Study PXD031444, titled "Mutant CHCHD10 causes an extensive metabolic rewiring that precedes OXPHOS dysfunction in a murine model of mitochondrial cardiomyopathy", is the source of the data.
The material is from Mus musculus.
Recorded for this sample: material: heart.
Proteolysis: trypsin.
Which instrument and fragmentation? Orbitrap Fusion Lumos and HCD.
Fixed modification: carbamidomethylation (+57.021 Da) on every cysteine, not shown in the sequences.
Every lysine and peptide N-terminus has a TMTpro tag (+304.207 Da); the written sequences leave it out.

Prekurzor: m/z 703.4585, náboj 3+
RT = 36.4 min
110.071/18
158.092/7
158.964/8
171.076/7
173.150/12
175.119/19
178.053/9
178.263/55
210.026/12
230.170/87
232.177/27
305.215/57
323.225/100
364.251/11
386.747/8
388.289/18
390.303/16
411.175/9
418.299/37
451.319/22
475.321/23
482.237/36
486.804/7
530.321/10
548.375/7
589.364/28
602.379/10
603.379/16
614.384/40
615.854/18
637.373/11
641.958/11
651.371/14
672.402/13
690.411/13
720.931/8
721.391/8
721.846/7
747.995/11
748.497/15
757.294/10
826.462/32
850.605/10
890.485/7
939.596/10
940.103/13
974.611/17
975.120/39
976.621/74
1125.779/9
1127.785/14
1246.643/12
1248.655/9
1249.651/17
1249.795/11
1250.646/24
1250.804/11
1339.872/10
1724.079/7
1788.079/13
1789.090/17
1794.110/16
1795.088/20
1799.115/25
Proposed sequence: IKKPDYK, 0.90
Formula: C74[13C]28H170N14[15N]8O23; Precursor mass error: +1.2 ppm; Share of listed intensity explained: 20%; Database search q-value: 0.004; Organism: Mus musculus; Observed mass: 2107.354 Da; Order taken from the database: P4-D5
Interpreted peaks: y1 at 451.32 | y2 at 614.38 | y4 at 826.46 | b1 at 418.30 | b2 at 850.61 | b3^2 at 641.96 | b5^2 at 748.00 | a1 at 390.30 | whole tag at 305.22 | b5^2 iso1 at 748.50